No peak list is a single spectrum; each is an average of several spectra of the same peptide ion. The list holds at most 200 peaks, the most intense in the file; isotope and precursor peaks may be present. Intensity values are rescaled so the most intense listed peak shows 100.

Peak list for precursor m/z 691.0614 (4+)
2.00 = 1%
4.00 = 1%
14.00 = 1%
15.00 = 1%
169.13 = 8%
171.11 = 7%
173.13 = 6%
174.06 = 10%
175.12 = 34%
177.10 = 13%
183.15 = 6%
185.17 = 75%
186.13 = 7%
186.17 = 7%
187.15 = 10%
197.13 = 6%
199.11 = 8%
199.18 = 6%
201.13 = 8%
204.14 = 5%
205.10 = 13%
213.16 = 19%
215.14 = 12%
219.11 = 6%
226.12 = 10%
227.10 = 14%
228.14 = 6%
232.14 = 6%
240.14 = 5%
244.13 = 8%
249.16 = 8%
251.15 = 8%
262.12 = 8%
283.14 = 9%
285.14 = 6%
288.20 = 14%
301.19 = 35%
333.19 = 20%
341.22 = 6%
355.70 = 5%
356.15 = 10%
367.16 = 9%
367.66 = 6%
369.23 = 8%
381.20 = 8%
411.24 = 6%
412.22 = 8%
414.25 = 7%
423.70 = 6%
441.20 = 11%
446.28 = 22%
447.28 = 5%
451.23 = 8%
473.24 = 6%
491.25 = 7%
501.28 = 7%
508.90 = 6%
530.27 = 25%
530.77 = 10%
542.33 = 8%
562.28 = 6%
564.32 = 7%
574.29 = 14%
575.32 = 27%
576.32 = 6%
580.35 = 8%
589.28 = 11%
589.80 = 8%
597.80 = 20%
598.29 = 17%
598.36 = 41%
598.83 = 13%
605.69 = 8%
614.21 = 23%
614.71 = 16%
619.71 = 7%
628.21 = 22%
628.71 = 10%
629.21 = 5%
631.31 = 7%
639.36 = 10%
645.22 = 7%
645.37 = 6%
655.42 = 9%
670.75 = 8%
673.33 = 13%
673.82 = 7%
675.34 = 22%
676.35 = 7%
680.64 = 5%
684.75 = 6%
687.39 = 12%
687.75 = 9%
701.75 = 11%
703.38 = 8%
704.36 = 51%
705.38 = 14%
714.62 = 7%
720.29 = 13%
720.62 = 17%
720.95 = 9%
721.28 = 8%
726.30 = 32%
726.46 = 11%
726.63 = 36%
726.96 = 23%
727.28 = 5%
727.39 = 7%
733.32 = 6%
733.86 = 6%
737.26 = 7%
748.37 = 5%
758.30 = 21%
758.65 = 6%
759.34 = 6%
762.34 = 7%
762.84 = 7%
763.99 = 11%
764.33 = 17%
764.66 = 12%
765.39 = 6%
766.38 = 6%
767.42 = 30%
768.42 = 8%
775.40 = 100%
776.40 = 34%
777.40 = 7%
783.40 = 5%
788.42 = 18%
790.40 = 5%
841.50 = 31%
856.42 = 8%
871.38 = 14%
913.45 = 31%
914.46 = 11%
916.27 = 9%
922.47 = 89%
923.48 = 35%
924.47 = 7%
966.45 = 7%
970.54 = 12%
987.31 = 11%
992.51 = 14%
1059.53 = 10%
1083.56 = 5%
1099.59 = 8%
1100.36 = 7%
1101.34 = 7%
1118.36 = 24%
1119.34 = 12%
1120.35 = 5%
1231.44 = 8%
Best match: AGGKVLSCGNGGSHC[Carbamidomethyl]DAMHFAEELTGR
Probability: 0.90
Modified residues: carbamidomethylation on C15 | Calculated monoisotopic mass: 2760.2167 Da | Intensity explained: 26% | Backbone bonds with an ion: 10 of 26 | Source protein: Phosphoheptose isomerase (gmhA, P63224) | Location: 43-69 | Organism: Escherichia coli | Residues the ladder does not order: A1-D16, A17-M18
Marked peaks: 175.12: y1; 232.14: y2; 333.19: y3; 446.28: y4; 447.28: y4 M+1; 530.27: y9++; 530.77: y9++ M+1; 575.32: y5; 576.32: y5 M+1; 631.31: y11++; 704.36: y6; 705.38: y6 M+1; 775.40: y7; 776.40: y7 M+1; 777.40: y7 M+2; 922.47: y8; 923.48: y8 M+1; 924.47: y8 M+2; 1059.53: y9

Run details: This sample is of Escherichia coli origin. These are HCD spectra.